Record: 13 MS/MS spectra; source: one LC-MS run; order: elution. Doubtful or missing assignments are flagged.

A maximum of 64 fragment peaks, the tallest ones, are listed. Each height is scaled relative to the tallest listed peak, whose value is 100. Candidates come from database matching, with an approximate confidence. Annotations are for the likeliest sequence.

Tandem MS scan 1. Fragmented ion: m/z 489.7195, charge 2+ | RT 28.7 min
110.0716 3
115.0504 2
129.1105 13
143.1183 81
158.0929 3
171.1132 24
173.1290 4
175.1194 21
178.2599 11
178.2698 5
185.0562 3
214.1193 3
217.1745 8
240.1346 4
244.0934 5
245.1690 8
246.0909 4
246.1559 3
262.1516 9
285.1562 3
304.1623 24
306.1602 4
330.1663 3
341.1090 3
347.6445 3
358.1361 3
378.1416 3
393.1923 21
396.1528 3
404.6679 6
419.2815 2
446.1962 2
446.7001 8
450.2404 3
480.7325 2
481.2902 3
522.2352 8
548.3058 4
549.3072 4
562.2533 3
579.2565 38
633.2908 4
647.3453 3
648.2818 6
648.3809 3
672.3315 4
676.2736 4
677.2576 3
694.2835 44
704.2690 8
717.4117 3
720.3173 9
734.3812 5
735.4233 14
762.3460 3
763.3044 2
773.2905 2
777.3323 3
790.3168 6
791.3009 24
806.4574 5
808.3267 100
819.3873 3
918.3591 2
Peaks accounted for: 143.1183 -> a2 | 158.0929 -> y1-NH3 | 171.1132 -> b2 | 175.1194 -> y1 | 214.1193 -> int VN | 262.1516 -> y2 | 285.1562 -> b3 | 347.6445 -> y6^2+ | 393.1923 -> y3 | 396.1528 -> y7-NH3^2+ | 404.6679 -> y7^2+ | 522.2352 -> y4 | 579.2565 -> y5 | 676.2736 -> y6-H2O | 677.2576 -> y6-NH3 | 694.2835 -> y6 | 790.3168 -> y7-H2O | 791.3009 -> y7-NH3 | 808.3267 -> y7
Leading candidate: AVNN[+0.9840]GEMSR
P(correct): 99%
Chemical formula: C37H63N13O16S; Bond coverage: 7 of 8; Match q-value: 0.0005; Order taken from the database: A1-V2

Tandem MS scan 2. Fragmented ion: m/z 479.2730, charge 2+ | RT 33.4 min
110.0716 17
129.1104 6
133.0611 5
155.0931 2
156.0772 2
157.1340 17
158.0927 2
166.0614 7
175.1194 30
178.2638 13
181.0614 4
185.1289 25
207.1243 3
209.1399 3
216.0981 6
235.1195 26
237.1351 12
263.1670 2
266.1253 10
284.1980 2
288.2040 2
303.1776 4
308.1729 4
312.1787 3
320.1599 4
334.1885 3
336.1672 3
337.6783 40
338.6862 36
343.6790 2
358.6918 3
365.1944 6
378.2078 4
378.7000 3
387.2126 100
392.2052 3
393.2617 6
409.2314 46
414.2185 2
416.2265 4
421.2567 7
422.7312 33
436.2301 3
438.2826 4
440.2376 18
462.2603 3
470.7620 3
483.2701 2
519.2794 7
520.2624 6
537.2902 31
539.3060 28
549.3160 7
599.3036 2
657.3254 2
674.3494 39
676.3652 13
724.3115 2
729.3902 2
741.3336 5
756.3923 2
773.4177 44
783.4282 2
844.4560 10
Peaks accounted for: 110.0716 -> imm H | 157.1340 -> a2 | 158.0927 -> y1-NH3 | 175.1194 -> y1 | 185.1289 -> b2 | 207.1243 -> int PH-CO | 209.1399 -> int VH-CO | 235.1195 -> int PH | 237.1351 -> int VH | 266.1253 -> int HQ | 284.1980 -> b3 | 308.1729 -> int AVH | 312.1787 -> y2 | 337.6783 -> y5^2+ | 365.1944 -> int VHQ | 378.7000 -> y6-NH3^2+ | 387.2126 -> y6^2+ | 392.2052 -> y3-NH3 | 393.2617 -> a4 | 409.2314 -> y3 | 414.2185 -> y7-NH3^2+ | 421.2567 -> b4 | 422.7312 -> y7^2+ | 436.2301 -> int AVHQ | 470.7620 -> precursor-NH3^2+ | 519.2794 -> y4-H2O | 520.2624 -> y4-NH3 | 537.2902 -> y4 | 549.3160 -> b5 | 657.3254 -> y5-NH3 | 674.3494 -> y5 | 756.3923 -> y6-NH3 | 773.4177 -> y6 | 783.4282 -> b7 | 844.4560 -> y7
Leading candidate: IAVHQPHR
P(correct): 99%
Chemical formula: C42H68N16O10; Bond coverage: 7 of 7; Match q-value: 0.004; Order taken from the database: none

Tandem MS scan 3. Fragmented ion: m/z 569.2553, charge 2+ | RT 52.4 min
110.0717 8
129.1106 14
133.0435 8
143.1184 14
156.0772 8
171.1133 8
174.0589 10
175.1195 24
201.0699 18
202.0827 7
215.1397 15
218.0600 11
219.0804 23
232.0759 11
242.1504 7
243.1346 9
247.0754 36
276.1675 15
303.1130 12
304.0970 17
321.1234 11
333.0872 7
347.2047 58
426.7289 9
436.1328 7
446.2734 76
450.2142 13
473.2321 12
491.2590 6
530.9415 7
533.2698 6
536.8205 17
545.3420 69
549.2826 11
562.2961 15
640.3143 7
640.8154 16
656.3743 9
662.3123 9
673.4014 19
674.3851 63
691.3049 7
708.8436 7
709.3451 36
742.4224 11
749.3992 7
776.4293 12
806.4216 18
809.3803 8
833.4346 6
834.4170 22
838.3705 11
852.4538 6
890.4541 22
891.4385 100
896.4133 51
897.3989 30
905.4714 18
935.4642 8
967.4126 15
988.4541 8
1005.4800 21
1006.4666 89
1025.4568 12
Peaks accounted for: 133.0435 -> imm C(cam) | 143.1184 -> int VA-CO | 171.1133 -> int VA | 175.1195 -> y1 | 218.0600 -> int GC[+57.0215] | 219.0804 -> a2 | 247.0754 -> b2 | 276.1675 -> y2 | 304.0970 -> b3 | 333.0872 -> int DGC[+57.0215] | 347.2047 -> y3 | 446.2734 -> y4 | 545.3420 -> y5 | 656.3743 -> y6-H2O | 674.3851 -> y6 | 834.4170 -> y7 | 891.4385 -> y8 | 988.4541 -> y9-H2O | 1006.4666 -> y9
Leading candidate: MDGC[+57.0215]Q[+0.9840]VVATR
P(correct): 99%
Chemical formula: C44H76N14O17S2; Bond coverage: 9 of 9; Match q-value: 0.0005; Order taken from the database: none

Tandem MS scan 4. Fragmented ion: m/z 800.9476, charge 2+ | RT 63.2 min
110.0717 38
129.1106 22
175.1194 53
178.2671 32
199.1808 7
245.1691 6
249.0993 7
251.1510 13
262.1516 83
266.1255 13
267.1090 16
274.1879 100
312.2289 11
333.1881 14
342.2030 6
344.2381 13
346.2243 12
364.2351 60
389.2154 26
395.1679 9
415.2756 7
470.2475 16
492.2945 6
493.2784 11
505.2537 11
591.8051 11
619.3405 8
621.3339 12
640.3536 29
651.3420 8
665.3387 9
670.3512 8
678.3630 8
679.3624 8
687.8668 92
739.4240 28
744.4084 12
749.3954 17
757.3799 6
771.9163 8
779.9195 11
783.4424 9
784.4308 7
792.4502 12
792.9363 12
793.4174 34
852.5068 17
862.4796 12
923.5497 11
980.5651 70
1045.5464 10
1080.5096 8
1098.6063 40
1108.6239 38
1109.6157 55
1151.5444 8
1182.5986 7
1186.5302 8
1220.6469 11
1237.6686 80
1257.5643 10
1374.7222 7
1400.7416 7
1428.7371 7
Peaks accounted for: 110.0717 -> imm H | 175.1194 -> y1 | 199.1808 -> a2 | 251.1510 -> int LH | 266.1255 -> int HQ | 333.1881 -> y3 | 346.2243 -> b3-H2O | 364.2351 -> b3 | 395.1679 -> int HQQ[+0.9840] | 470.2475 -> y4 | 492.2945 -> b4 | 619.3405 -> y12^2+ | 621.3339 -> b5 | 640.3536 -> y6 | 678.3630 -> b6 | 687.8668 -> y13^2+ | 739.4240 -> y7 | 744.4084 -> y14^2+ | 749.3954 -> b7 | 852.5068 -> y8 | 862.4796 -> b8 | 923.5497 -> y9 | 980.5651 -> y10 | 1109.6157 -> y11 | 1220.6469 -> y12-NH3 | 1237.6686 -> y12 | 1374.7222 -> y13
Leading candidate: LLHQQ[+0.9840]GAIVGLHGTR
P(correct): 60%
Close rivals: LLHQ[+0.9840]QGAIVGLHGTR [40%]
Too few site-determining ions to place the modification firmly.

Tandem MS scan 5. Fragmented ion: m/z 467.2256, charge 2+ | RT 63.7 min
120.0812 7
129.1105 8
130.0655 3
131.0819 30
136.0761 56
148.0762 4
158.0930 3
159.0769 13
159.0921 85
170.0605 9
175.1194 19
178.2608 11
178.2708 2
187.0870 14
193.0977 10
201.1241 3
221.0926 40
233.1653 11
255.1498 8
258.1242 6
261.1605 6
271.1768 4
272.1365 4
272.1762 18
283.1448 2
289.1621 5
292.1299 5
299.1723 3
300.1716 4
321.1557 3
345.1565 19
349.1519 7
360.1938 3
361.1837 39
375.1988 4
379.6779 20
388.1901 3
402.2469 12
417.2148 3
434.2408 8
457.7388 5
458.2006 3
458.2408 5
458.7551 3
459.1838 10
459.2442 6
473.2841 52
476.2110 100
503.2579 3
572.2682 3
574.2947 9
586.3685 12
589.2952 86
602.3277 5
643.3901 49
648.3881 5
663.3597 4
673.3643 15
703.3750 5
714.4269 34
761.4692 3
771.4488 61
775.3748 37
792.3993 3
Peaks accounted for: 131.0819 -> a2 | 158.0930 -> y1-NH3 | 159.0769 -> b2 | 159.0921 -> imm W | 175.1194 -> y1 | 258.1242 -> int AW | 272.1762 -> int WL-CO | 300.1716 -> int WL | 345.1565 -> b3 | 361.1837 -> y3 | 379.6779 -> y6-NH3^2+ | 388.1901 -> y6^2+ | 458.2006 -> y4-H2O | 458.2408 -> b4 | 459.1838 -> y4-NH3 | 476.2110 -> y4 | 572.2682 -> y5-NH3 | 589.2952 -> y5 | 775.3748 -> y6
Leading candidate: SAWLN[+0.9840]GER
P(correct): 99%
Chemical formula: C40H60N12O14; Bond coverage: 5 of 7; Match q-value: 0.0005; Order taken from the database: S1-A2, G6-E7

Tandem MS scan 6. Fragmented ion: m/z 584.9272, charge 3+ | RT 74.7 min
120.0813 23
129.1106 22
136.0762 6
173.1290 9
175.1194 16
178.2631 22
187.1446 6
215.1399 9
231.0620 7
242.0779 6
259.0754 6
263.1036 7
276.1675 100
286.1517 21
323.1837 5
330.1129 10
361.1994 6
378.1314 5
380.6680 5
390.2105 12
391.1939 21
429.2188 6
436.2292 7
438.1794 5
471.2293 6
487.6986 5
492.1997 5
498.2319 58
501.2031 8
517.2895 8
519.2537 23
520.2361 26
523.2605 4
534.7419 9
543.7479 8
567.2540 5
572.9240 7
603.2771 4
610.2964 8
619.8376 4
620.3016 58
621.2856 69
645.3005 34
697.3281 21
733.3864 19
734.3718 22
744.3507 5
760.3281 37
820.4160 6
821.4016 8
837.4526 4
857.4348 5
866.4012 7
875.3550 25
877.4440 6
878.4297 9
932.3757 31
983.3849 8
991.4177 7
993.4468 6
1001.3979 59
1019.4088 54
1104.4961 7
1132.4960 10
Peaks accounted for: 120.0813 -> imm F | 175.1194 -> y1 | 187.1446 -> int LT-CO | 215.1399 -> int LT | 231.0620 -> int DD | 263.1036 -> int DF | 276.1675 -> y2 | 286.1517 -> b2 | 378.1314 -> int DFD | 380.6680 -> b6^2+ | 391.1939 -> y3 | 438.1794 -> b7^2+ | 498.2319 -> b4 | 501.2031 -> b9-H2O^2+ | 520.2361 -> y4 | 603.2771 -> y5-H2O | 621.2856 -> y5 | 645.3005 -> b5 | 734.3718 -> y6 | 760.3281 -> b6 | 821.4016 -> y7 | 875.3550 -> b7 | 878.4297 -> y8 | 932.3757 -> b8 | 991.4177 -> a9 | 993.4468 -> y9 | 1001.3979 -> b9-H2O | 1019.4088 -> b9 | 1104.4961 -> a10 | 1132.4960 -> b10
Leading candidate: REPDFDDGSLTEN[+0.9840]TR
P(correct): 98%
Chemical formula: C71H109N21O31; Bond coverage: 12 of 14; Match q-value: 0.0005; Order taken from the database: R1-E2, P3-D4

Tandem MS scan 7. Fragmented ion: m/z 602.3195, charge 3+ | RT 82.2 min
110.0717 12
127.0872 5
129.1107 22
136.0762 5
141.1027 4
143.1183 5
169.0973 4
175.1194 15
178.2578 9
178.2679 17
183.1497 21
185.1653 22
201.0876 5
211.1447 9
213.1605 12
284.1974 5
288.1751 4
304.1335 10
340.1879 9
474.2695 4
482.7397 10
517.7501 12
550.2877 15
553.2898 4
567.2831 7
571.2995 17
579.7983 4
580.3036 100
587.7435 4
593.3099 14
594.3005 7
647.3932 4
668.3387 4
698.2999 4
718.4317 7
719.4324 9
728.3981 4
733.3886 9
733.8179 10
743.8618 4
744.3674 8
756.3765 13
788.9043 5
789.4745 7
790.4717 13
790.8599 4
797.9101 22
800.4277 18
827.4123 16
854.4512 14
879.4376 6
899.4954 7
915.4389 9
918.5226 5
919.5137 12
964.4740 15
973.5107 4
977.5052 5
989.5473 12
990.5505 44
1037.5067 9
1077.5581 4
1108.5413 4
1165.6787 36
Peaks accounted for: 110.0717 -> imm H | 175.1194 -> y1 | 183.1497 -> a2 | 211.1447 -> b2 | 340.1879 -> b3 | 482.7397 -> y9^2+ | 668.3387 -> y12-NH3^2+ | 728.3981 -> b6 | 733.3886 -> y13^2+ | 756.3765 -> y7 | 788.9043 -> y14-H2O^2+ | 797.9101 -> y14^2+ | 827.4123 -> y8 | 854.4512 -> y15^2+ | 964.4740 -> y9 | 1077.5581 -> y10
Leading candidate: PLEIQFIHAGGQTHTR
P(correct): 98%
Chemical formula: C80H125N25O23; Bond coverage: 8 of 15; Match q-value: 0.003; Order taken from the database: I4-F6, G10-T15

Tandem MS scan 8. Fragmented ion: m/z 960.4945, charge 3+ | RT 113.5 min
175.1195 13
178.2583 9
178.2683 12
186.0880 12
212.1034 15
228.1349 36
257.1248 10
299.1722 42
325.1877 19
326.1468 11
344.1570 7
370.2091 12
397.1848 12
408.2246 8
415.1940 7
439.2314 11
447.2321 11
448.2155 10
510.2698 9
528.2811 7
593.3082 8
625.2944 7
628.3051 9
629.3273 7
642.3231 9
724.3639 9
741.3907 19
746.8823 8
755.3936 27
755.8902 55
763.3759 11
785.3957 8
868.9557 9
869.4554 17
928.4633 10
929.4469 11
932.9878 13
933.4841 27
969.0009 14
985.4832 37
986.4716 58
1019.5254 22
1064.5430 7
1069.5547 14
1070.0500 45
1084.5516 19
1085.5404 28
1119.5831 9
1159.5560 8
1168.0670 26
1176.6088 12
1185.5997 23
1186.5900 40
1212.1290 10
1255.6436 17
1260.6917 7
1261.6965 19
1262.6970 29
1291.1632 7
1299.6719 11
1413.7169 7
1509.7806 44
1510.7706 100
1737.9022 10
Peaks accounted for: 175.1195 -> y1 | 186.0880 -> int NA | 212.1034 -> int PN | 228.1349 -> b2 | 257.1248 -> int NAA | 299.1722 -> b3 | 325.1877 -> int LPN | 326.1468 -> int SHT | 344.1570 -> y3-NH3 | 370.2091 -> b4 | 439.2314 -> b5-H2O | 448.2155 -> y4 | 510.2698 -> b6-H2O | 528.2811 -> b6 | 625.2944 -> b7-NH3 | 642.3231 -> b7 | 724.3639 -> b8-NH3 | 741.3907 -> b8 | 746.8823 -> y15-H2O^2+ | 755.8902 -> y15^2+ | 785.3957 -> y7 | 869.4554 -> y18^2+ | 929.4469 -> y9 | 933.4841 -> y20^2+ | 969.0009 -> y21^2+ | 986.4716 -> y10 | 1019.5254 -> y22^2+ | 1070.0500 -> y23^2+ | 1085.5404 -> y11 | 1119.5831 -> y24^2+ | 1176.6088 -> y25^2+ | 1186.5900 -> y12 | 1212.1290 -> y26^2+ | 1255.6436 -> y27^2+ | 1291.1632 -> y28^2+ | 1299.6719 -> y13 | 1413.7169 -> y14 | 1510.7706 -> y15 | 1737.9022 -> y18
Leading candidate: INAASANVTTAGAGGLPNLTVGGSHTVSGQ[+0.9840]R
P(correct): 90%
Chemical formula: C119H199N39O44; Bond coverage: 21 of 30; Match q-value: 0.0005; Order taken from the database: I1-N2, G12-A13, G14-L16, G23-S24, H25-V27, S28-Q30

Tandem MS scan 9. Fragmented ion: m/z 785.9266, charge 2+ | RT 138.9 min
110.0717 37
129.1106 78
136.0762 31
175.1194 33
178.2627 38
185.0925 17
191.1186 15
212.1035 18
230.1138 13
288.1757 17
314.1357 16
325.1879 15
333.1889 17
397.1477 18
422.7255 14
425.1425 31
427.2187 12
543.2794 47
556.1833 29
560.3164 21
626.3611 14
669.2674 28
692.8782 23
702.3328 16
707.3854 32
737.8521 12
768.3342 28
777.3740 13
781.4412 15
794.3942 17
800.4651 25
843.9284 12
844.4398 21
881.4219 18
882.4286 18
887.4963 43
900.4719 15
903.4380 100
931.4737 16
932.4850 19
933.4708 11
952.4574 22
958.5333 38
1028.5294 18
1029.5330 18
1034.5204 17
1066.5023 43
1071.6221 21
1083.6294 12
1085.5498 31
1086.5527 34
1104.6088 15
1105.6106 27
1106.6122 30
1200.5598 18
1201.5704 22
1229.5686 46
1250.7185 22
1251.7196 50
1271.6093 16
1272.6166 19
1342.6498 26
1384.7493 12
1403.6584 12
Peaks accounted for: 175.1194 -> y1 | 626.3611 -> y5-H2O | 692.8782 -> y13^2+ | 800.4651 -> y7 | 887.4963 -> y8 | 958.5333 -> y9 | 1071.6221 -> y10 | 1384.7493 -> y13
Leading candidate: SVPSELASGVVEQLR
P(correct): 90%
Chemical formula: C67H115N19O24; Bond coverage: 6 of 14; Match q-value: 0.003; Order taken from the database: S1-V2, P3-E5, G9-L14

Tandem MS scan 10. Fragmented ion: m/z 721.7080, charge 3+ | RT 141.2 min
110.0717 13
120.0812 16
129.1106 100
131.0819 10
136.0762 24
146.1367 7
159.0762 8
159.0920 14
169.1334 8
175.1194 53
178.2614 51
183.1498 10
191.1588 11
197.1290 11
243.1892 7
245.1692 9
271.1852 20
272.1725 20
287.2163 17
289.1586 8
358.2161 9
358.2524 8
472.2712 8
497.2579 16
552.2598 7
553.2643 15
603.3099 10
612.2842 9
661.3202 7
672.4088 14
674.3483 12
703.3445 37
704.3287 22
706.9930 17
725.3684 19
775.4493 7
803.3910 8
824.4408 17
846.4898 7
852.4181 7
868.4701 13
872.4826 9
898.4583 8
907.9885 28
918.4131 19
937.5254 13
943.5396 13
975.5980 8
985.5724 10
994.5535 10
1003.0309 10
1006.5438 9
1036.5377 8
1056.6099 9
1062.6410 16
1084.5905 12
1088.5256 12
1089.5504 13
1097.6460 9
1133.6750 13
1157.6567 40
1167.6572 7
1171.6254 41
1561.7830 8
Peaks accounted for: 110.0717 -> imm H | 131.0819 -> a2 | 136.0762 -> imm Y | 159.0762 -> b2 | 175.1194 -> y1 | 603.3099 -> y5 | 674.3483 -> y6 | 803.3910 -> y7 | 918.4131 -> y8 | 1003.0309 -> y18^2+ | 1088.5256 -> y10
Leading candidate: SAPLPHPYVLGLDEAEEGLR
P(correct): 90%
Chemical formula: C97H151N25O31; Bond coverage: 7 of 19; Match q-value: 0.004; Order taken from the database: S1-A2, P3-L10, G11-L12, E16-L19

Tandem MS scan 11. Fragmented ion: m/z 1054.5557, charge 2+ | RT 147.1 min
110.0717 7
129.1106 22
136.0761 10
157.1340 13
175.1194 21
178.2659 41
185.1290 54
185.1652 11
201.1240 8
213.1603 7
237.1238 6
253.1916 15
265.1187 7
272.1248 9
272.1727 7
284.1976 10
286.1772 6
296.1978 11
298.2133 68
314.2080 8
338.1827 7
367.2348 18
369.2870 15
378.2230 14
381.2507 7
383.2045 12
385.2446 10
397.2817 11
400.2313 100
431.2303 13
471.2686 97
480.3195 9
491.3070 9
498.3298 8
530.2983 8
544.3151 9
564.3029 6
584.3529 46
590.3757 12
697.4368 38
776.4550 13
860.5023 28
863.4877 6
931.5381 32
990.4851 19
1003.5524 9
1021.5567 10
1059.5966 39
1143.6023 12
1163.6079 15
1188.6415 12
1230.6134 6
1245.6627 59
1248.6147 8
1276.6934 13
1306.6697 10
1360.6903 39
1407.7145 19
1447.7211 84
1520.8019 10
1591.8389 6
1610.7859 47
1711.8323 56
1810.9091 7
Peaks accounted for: 136.0761 -> imm Y | 157.1340 -> a2 | 175.1194 -> y1 | 185.1290 -> b2 | 185.1652 -> int LV-CO | 201.1240 -> int VT | 213.1603 -> int LV | 237.1238 -> int TY-CO | 265.1187 -> int TY | 284.1976 -> int ALV | 296.1978 -> int LVT-H2O | 298.2133 -> b3 | 314.2080 -> int LVT | 369.2870 -> a4 | 383.2045 -> y3-NH3 | 385.2446 -> int ALVT | 397.2817 -> b4 | 400.2313 -> y3 | 471.2686 -> y4 | 480.3195 -> b5-H2O | 498.3298 -> b5 | 530.2983 -> y9^2+ | 584.3529 -> y5 | 697.4368 -> y6 | 860.5023 -> y7 | 931.5381 -> y8 | 1059.5966 -> y9 | 1188.6415 -> y10 | 1230.6134 -> b12-H2O | 1245.6627 -> y11 | 1248.6147 -> b12 | 1360.6903 -> y12 | 1447.7211 -> y13 | 1610.7859 -> y14 | 1711.8323 -> y15 | 1810.9091 -> y16
Leading candidate: IALVTYSDGEQAYIIAPQR
P(correct): 99%
Chemical formula: C95H150N24O30; Bond coverage: 16 of 18; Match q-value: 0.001; Order taken from the database: I1-A2, P17-Q18

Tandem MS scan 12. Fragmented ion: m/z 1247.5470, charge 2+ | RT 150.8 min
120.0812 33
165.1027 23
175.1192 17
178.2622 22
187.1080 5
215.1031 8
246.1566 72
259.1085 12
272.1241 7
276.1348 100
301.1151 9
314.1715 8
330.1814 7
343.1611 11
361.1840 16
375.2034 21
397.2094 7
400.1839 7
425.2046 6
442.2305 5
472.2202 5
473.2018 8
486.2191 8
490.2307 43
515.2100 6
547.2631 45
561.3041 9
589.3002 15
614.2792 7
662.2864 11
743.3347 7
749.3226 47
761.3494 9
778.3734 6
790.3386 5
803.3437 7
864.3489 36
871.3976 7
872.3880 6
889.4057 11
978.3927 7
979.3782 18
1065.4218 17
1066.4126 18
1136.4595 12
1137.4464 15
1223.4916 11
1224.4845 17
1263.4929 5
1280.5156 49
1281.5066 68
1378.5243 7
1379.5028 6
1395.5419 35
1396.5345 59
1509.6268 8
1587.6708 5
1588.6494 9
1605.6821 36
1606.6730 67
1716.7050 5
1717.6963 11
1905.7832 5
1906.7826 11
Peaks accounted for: 120.0812 -> imm F | 175.1192 -> y1 | 187.1080 -> int VD-CO | 215.1031 -> int VD | 246.1566 -> y2 | 259.1085 -> b2-NH3 | 272.1241 -> int DVG | 276.1348 -> b2 | 301.1151 -> int GDQ | 314.1715 -> int VDV | 343.1611 -> int QVD | 361.1840 -> y3 | 375.2034 -> b3 | 400.1839 -> int VGDQ | 442.2305 -> int QVDV | 472.2202 -> b4-H2O | 473.2018 -> b4-NH3 | 490.2307 -> b4 | 547.2631 -> y4 | 561.3041 -> a5 | 589.3002 -> b5 | 662.2864 -> y5 | 743.3347 -> b7-H2O | 749.3226 -> y6 | 761.3494 -> b7 | 803.3437 -> y15^2+ | 864.3489 -> y7 | 871.3976 -> b8-H2O | 872.3880 -> b8-NH3 | 889.4057 -> b8 | 979.3782 -> y8 | 1066.4126 -> y9 | 1137.4464 -> y10 | 1224.4845 -> y11 | 1263.4929 -> y12-H2O | 1281.5066 -> y12 | 1378.5243 -> y13-NH3 | 1395.5419 -> y13 | 1396.5345 -> y13 13C | 1587.6708 -> y15-H2O | 1588.6494 -> y15-NH3 | 1605.6821 -> y15 | 1606.6730 -> y15 13C | 1716.7050 -> y16-NH3 | 1905.7832 -> y18 | 1906.7826 -> y18 13C
Leading candidate: FQVDVGDQPLNGSASN[+0.9840]DSDWDAR
P(correct): 90%
Close rivals: FQVDVGDQPLN[+0.9840]GSASNDSDWDAR [5%]
Too few site-determining ions to place the modification firmly.
Chemical formula: C104H152N30O42; Bond coverage: 19 of 22; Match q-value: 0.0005; Order taken from the database: F1-Q2, G6-D7, P9-L10

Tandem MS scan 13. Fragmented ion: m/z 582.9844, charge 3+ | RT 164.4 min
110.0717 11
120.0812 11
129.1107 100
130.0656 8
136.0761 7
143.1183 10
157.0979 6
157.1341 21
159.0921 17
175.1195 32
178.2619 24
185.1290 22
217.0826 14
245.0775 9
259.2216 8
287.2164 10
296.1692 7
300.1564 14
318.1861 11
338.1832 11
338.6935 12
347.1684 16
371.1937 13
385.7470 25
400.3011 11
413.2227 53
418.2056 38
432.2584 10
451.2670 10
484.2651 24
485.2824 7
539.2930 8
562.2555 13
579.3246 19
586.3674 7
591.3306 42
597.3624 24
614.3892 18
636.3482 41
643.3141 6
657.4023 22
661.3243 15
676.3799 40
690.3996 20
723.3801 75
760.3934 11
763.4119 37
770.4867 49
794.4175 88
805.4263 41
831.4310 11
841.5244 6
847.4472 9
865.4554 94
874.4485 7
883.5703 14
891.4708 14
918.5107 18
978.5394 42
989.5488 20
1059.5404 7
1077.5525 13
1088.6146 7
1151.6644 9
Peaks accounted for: 120.0812 -> imm F | 159.0921 -> imm W | 175.1195 -> y1 | 338.6935 -> y6^2+ | 432.2584 -> y4 | 579.3246 -> y5 | 676.3799 -> y6 | 763.4119 -> y7 | 874.4485 -> y8-NH3 | 891.4708 -> y8 | 1059.5404 -> y9-H2O | 1077.5525 -> y9
Leading candidate: ASVGVGVVWQSPFGSLR isolated at M+1
P(correct): 90%
Chemical formula: C80H124N22O22; Bond coverage: 7 of 16; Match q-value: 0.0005; Order taken from the database: A1-V8, G14-L16

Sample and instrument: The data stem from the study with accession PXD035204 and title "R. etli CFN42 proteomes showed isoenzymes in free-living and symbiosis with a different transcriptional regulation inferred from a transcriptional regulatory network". Sample origin: Rhizobium etli CFN 42. Cells lysed in urea/CHAPS, reduced, alkylated with IAA, ethanol-precipitated, lysines chemically acetylated, trypsin-digested, SDC removed; nano-LC-MS/MS on Orbitrap, MaxQuant label-free identification. Conditions of this sample: strain: CFN42; material: free-living cells; setting: free-living culture; time: 6 h growth; medium: minimal medium with ammonium chloride and succinate. Digest: trypsin. Precursors were fragmented using HCD; instrument: LTQ.